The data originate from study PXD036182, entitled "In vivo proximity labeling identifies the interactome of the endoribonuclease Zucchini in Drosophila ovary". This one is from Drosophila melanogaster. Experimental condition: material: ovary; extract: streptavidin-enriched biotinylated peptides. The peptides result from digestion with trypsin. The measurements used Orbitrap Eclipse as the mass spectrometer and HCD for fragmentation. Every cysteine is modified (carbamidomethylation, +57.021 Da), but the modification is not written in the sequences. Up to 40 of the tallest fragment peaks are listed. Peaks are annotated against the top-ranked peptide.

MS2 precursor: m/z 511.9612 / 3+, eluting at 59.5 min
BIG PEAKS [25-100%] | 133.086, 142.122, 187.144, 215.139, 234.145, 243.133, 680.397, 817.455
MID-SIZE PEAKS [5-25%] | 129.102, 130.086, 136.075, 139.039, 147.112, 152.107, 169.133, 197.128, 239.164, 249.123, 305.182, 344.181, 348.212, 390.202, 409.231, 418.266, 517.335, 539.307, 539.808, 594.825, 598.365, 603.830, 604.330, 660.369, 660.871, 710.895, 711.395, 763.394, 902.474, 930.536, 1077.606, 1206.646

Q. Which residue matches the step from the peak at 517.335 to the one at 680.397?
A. Observed difference: 163.062. Matching residue: tyrosine (Y). Residue mass: 163.063.

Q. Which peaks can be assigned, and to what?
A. 187.144 (a2) | 215.139 (b2) | 817.455 (y7) | 680.397 (y6) | 234.145 (y2) | 243.133 (int(IE)) | 129.102 (y1-18) | 409.231 (y7^2) | 147.112 (y1) | 604.330 (b5) | 1077.606 (y9) | 930.536 (y8) | 660.871 (y11^2 isotope) | 305.182 (y3) | 660.369 (y11^2) | 418.266 (y4) | 1206.646 (y10) | 603.830 (y10^2) | 711.395 (y12^2 isotope) | 539.808 (y9^2 isotope) | 344.181 (int(TIE)) | 130.086 (y1-17) | 539.307 (y9^2) | 197.128 (b2-18) | 390.202 (int(IEF)) | 517.335 (y5) | 136.075 (Imm-Y) | 594.825 (y10-18^2) | 710.895 (y12^2)

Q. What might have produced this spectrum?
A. LTIEFLHYVIASK
Confidence: very high

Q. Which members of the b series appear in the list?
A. b2 and b5.

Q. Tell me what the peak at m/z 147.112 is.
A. The peak at m/z 147.112 is assigned to y1, which represents the last residue (K), charge 1+.